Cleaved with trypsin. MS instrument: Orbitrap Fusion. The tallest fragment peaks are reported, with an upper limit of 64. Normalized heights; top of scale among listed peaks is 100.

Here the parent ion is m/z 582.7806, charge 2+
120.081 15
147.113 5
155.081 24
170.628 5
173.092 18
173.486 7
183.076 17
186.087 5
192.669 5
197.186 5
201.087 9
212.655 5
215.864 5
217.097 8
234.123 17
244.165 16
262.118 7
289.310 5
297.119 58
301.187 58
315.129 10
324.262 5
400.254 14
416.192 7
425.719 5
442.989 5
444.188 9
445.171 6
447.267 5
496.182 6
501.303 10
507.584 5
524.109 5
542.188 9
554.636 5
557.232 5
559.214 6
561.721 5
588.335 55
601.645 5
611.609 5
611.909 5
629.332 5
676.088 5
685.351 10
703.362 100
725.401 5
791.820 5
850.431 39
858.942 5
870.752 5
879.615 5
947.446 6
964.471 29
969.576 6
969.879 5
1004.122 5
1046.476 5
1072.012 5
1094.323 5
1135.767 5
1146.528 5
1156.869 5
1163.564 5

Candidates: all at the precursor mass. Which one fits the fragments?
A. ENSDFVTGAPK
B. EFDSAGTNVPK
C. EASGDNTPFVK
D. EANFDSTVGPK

D (EANFDSTVGPK).

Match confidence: near certain
What each peak is: y1+ +K 147.113, y2+ +P 244.165, y3+ +G 301.187, y4+ +V 400.254, y5+ +T 501.303, y6+ +S 588.335, y7+ +D 703.362, y8+ +F 850.431, y8++ 425.719, y9+ +N 964.471, b2+ +EA 201.087, b3+ +N 315.129, y7-H2O+ 685.351, y9-NH3+ 947.446, b2-H2O+ 183.076, b3-H2O+ 297.119, b4-H2O+ 444.188, b4-NH3+ 445.171, b5-H2O+ 559.214, a2+ 173.092, internal-GP 155.081, internal-AN 186.087, internal-NF-CO 234.123, internal-NF 262.118, F immonium 120.081